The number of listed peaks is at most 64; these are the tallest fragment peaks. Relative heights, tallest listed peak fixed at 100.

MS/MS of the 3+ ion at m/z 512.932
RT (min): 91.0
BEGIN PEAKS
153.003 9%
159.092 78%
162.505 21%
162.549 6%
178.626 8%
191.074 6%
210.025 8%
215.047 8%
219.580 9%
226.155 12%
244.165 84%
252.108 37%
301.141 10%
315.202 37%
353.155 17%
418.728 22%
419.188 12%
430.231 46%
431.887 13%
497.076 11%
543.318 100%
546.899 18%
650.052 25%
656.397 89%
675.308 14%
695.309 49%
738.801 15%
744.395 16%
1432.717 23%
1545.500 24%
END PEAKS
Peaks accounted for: 159.092 [imm. W] | 226.155 [y2-H2O] | 244.165 [y2] | 252.108 [b2] | 315.202 [y3] | 353.155 [b3] | 430.231 [y4] | 543.318 [y5] | 656.397 [y6] | 695.309 [b6]
Proposed sequence: NHTLNDWLLDAPK, 0.99
Calculated monoisotopic mass: 1535.7732 Da; Stretches of unproven order: N1-H2, L4-D6, P12-K13

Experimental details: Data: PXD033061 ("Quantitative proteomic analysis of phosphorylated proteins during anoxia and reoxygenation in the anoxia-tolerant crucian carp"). The sample under study is from Carassius carassius. Sample conditions: material: brain; extract: phosphopeptides (TiO2 enrichment). Enzymatic digestion was performed using trypsin. Instrument of acquisition: Q Exactive.